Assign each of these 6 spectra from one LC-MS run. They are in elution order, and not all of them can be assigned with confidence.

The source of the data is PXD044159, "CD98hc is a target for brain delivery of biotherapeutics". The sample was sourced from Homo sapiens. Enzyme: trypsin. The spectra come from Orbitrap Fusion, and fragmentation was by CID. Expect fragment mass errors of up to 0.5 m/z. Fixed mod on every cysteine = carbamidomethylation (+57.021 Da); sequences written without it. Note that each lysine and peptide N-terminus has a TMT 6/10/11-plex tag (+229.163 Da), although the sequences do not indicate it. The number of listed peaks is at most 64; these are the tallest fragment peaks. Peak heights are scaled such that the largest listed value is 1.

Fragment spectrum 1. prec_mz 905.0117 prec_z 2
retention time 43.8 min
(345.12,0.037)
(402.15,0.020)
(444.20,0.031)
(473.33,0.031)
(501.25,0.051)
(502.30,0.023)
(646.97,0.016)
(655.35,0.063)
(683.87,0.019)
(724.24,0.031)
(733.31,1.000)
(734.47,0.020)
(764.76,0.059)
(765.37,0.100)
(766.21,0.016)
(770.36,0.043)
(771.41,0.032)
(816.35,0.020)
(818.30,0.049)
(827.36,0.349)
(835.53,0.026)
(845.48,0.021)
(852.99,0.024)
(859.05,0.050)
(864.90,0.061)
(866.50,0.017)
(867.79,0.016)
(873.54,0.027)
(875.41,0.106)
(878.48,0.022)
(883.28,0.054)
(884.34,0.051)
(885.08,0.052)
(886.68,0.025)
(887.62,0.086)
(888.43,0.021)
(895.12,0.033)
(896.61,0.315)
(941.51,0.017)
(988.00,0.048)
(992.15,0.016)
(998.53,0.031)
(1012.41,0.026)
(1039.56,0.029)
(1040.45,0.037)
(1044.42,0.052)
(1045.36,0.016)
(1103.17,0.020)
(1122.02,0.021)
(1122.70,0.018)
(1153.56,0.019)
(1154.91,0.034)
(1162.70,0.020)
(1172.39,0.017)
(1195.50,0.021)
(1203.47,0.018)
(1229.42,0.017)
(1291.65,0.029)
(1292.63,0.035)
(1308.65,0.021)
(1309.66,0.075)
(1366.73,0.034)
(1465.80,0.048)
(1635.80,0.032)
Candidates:
* DGVP(ox)GLVGVP(ox)GRP(ox)GVR: moderate
Annotated peaks: y4+ (444.20); y7+ (770.36); y12+ (1195.50); y13+ (1308.65); y15++ (733.31); b1+ (345.12); b2+ (402.15); b3+ (501.25); b7+ (883.28); b9+ (1039.56); y13-NH3+ (1291.65); a3+ (473.33); b3+ isotope (502.30)

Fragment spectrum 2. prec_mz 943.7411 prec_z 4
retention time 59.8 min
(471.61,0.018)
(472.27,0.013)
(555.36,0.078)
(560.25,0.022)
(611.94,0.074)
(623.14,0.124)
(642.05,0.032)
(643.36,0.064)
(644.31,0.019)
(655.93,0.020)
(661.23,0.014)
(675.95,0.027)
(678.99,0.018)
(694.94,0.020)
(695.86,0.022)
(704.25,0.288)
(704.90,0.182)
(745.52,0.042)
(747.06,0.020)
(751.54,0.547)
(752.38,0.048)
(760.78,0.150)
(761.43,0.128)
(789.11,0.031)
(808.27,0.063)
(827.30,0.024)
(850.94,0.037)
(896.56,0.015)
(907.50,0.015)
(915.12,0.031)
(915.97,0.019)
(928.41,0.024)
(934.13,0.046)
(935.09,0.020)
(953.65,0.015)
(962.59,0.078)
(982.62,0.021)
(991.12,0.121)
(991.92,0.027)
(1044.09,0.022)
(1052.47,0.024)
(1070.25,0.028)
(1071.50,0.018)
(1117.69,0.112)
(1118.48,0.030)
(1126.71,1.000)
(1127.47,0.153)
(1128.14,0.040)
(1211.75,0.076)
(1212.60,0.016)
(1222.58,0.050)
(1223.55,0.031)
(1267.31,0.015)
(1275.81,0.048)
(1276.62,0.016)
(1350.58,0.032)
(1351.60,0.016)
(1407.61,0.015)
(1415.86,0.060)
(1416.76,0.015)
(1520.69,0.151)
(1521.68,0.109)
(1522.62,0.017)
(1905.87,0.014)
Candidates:
* GDTGPP(ox)GPQGLQGLP(ox)GTGGPP(ox)GENGKP(ox)GEP(ox)GPK: very low
Annotated peaks: y4+ (643.36); y14++ (934.13); y15++ (962.59); y16++ (991.12); y17+++ (694.94); y18++ (1070.25); y19++ (1126.71); y19+++ (751.54); y20+++ (789.11); y21++ (1211.75); y21+++ (808.27); y22++ (1275.81); y22+++ (850.94); b4+ (560.25); b7+ (827.30); b9+ (1052.47); b11+ (1222.58); b12+ (1350.58); b13++ (704.25); b14+ (1520.69); b14++ (760.78); y19-H2O++ (1117.69); y4+ isotope (644.31); b11+ isotope (1223.55); b12+ isotope (1351.60); b14+ isotope (1521.68)

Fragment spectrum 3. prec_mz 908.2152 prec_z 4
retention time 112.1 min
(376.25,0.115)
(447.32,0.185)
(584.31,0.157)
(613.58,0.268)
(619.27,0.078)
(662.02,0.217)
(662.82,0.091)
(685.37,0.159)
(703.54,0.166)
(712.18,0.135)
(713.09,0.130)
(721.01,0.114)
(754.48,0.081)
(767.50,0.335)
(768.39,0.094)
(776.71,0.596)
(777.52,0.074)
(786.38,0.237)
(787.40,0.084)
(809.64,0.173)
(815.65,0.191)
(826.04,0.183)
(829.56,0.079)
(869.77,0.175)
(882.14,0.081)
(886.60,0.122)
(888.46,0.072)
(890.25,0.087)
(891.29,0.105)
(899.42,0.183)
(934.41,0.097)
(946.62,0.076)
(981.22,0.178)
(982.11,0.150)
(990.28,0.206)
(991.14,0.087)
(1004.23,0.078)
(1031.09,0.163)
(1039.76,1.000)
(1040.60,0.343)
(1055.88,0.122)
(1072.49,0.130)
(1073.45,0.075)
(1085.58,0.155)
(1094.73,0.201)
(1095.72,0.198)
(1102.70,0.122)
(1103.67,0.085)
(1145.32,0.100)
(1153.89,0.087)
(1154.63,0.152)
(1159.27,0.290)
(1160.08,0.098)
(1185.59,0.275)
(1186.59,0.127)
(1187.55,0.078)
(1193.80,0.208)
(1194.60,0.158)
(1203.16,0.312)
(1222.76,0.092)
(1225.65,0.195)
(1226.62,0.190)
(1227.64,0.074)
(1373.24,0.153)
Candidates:
* EMEPLGWIHTQPNESPQLSPQDVTTHAK isolated at M+1: low
* EMEPLGWIHTQ(deam)PNESPQLSPQDVTTHAK: very low
* EMEPLGWIHTQPN(deam)ESPQLSPQDVTTHAK: very low
* EMEPLGWIHTQPNESPQ(deam)LSPQDVTTHAK: very low
Annotated peaks, assuming the first: y1+ (376.25); y2+ (447.32); y3+ (584.31); y4+ (685.37); y5+ (786.38); y9+ (1225.65); y9++ (613.58); y13++ (826.04); y14++ (869.77); y17++ (1039.76); y20++ (1222.76); y20+++ (815.65); y25+++ (1004.23); b3+ (619.27); b5+ (829.56); b6+ (886.60); b7+ (1072.49); b8+ (1185.59); b9++ (662.02); b11++ (776.71); b13++ (882.14); b14++ (946.62); b15++ (990.28); b17++ (1102.70); b18++ (1159.27); b11-H2O++ (767.50); b19-H2O++ (1193.80); y23+++ or y15++ (934.41); y5+ isotope (787.40); b7+ isotope (1073.45); b8+ isotope (1186.59); y9+ isotope (1226.62)

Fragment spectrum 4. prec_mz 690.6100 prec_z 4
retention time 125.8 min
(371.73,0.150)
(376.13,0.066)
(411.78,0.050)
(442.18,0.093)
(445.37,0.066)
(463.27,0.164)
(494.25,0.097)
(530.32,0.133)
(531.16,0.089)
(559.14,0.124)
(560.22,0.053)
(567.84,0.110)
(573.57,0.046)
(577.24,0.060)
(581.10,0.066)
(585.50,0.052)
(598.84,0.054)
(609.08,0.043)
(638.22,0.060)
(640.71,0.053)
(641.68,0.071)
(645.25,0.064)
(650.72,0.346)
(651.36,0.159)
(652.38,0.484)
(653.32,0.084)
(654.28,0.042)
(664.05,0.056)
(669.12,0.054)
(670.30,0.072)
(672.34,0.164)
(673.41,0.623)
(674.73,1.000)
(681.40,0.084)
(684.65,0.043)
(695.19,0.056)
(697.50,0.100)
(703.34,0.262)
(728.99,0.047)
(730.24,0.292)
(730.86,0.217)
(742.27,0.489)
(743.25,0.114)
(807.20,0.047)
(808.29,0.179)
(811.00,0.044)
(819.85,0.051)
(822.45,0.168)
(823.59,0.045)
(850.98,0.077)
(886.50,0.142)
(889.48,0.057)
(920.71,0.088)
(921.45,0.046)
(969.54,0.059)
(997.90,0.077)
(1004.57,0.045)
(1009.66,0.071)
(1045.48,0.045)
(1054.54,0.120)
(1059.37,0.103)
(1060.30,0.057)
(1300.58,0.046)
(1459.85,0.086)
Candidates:
* IVPLP(ox)GPP(ox)GAEGLPGSP(ox)GFP(ox)GPQGDR: very low
Annotated peaks: y7+ (742.27); y7++ (371.73); y8+ (889.48); y10+ (1059.37); y10++ (530.32); y13+ (1300.58); y13++ (650.72); y19++ (920.71); y20++ (969.54); y21++ (997.90); y22++ (1054.54); b2+ (442.18); b4+ (652.38); b6+ (822.45); b13+ (1459.85); b13++ (730.24); b16++ (850.98); b19++ (1009.66); y13-H2O++ (641.68); y22-H2O++ (1045.48); a8+ (1004.57); b4+ isotope (653.32); y7+ isotope (743.25); b6+ isotope (823.59); y10+ isotope (1060.30)

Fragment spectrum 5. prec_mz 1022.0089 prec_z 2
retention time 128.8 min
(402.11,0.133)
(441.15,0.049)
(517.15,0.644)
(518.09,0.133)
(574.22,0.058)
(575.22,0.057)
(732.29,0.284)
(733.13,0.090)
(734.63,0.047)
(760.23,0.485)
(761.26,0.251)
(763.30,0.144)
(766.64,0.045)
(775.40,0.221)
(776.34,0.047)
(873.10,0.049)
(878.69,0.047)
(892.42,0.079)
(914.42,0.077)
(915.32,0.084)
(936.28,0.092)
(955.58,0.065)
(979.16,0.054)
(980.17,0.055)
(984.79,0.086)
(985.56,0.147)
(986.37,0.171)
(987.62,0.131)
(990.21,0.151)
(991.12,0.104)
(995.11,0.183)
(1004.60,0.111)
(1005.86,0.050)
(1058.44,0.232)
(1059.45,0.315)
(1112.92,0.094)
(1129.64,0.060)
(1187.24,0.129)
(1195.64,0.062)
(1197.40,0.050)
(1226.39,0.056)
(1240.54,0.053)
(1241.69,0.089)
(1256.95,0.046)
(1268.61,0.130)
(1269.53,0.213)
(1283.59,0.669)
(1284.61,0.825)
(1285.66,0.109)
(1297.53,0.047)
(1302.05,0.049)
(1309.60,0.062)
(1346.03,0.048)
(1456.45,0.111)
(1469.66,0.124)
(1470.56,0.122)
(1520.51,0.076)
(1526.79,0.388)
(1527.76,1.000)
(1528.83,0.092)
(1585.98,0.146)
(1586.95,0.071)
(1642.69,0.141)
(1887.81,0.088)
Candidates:
* GDDGWPGAP(ox)GLP(ox)GFP(ox)GLR: moderate
Annotated peaks: y7+ (775.40); y10+ (1058.44); y11+ (1129.64); y13+ (1283.59); y14+ (1469.66); y15+ (1526.79); b2+ (402.11); b3+ (517.15); b4+ (574.22); b5+ (760.23); b7+ (914.42); b8+ (985.56); b11+ (1268.61); y4-NH3+ (441.15); a5+ (732.29); a11+ (1240.54); b3+ isotope (518.09); b5+ isotope (761.26); y7+ isotope (776.34); y14+ isotope (1470.56)

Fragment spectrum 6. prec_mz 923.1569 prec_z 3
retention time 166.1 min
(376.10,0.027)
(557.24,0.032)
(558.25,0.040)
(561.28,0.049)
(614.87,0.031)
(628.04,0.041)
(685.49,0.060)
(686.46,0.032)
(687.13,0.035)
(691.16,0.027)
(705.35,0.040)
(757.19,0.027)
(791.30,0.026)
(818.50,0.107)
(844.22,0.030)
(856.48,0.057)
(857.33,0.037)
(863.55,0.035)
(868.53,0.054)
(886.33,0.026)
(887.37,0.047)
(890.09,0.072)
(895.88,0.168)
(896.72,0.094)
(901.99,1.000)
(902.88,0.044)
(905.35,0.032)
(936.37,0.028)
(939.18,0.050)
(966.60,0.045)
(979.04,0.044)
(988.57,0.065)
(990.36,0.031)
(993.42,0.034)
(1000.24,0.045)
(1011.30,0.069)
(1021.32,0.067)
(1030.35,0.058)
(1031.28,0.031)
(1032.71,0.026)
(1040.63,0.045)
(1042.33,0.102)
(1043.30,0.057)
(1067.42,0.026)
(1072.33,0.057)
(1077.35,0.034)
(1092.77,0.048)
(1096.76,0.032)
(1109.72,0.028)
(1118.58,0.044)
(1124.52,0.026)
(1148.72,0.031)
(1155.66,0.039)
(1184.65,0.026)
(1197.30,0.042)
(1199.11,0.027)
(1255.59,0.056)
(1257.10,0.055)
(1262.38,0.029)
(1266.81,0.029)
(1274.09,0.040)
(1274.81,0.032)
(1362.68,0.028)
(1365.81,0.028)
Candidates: no confident match